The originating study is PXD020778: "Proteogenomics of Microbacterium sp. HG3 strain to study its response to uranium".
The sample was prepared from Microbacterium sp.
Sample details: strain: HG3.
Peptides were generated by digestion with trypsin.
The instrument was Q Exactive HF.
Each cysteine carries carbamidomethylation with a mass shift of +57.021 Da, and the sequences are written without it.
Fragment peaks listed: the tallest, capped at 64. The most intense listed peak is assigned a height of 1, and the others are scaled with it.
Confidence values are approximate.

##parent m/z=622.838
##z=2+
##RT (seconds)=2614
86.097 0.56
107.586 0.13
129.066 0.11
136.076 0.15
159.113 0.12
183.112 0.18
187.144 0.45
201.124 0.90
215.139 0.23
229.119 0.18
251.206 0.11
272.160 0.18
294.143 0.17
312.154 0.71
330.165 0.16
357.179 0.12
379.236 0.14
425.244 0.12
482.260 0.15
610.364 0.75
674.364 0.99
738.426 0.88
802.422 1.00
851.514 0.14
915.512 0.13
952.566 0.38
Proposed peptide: EVTLGAPVVM(ox)GR
Match confidence: very likely
Intensity explained: 84%; Neutral mass: 1243.661 Da; Residues whose order the peaks leave open: E1-V2, G5-A6, P7-R12
Identified fragments:
674.364  y6
802.422  y8
915.512  y9
229.119  b2
330.165  b3
610.364  y6-CH4SO
738.426  y8-CH4SO
851.514  y9-CH4SO
312.154  b3-H2O
425.244  b4-H2O
482.260  b5-H2O
201.124  a2
129.066  internal GA
187.144  internal TL-CO
215.139  internal TL
272.160  internal TLG
86.097  Imm-L/I